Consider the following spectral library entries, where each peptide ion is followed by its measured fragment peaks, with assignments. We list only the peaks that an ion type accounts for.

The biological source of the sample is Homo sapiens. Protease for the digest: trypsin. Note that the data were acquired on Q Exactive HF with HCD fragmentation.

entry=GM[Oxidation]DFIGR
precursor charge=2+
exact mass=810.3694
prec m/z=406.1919
# mz	INTENSITY	annotation
112.088	56	imm R-NH3
120.081	1000	imm F
141.066	139	b_2-CH4SO
158.093	88	y_1-NH3
175.120	390	y_1
205.065	84	b_2
232.142	158	y_2
256.094	53	b_3-CH4SO
345.226	158	y_3
374.193	188	p-CH4SO^2
492.294	214	y_4
607.325	588	y_5
How sure: 0.99

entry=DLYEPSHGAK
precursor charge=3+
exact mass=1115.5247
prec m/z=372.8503
# mz	INTENSITY	annotation
102.056	79	imm E
110.072	107	imm H
129.103	437	y_1-H2O
130.087	326	y_1-NH3
136.076	520	imm Y
147.113	1000	y_1
201.124	729	a_2
229.119	76	b_2
275.171	67	y_3
298.662	108	y_6^2
354.179	98	y_7-H2O^2
412.231	60	y_4
499.264	64	y_5
596.317	346	y_6
How sure: 0.99

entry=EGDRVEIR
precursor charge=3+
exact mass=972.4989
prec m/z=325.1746
# mz	INTENSITY	annotation
102.056	272	a_1
112.088	283	imm R-NH3
158.093	229	y_1-NH3
169.062	85	b_2-H2O
175.120	903	y_1
220.599	299	b_4-H2O^2
271.178	124	y_2-NH3
284.090	94	b_3-H2O
288.204	771	y_2
329.158	88	internal-GDR
336.713	132	y_5^2
394.226	142	y_6^2
399.236	472	y_3-H2O
417.247	385	y_3
422.736	328	y_7^2
440.190	1000	b_4-H2O
516.316	94	y_4
539.260	115	b_5-H2O
557.269	81	b_5
How sure: 0.99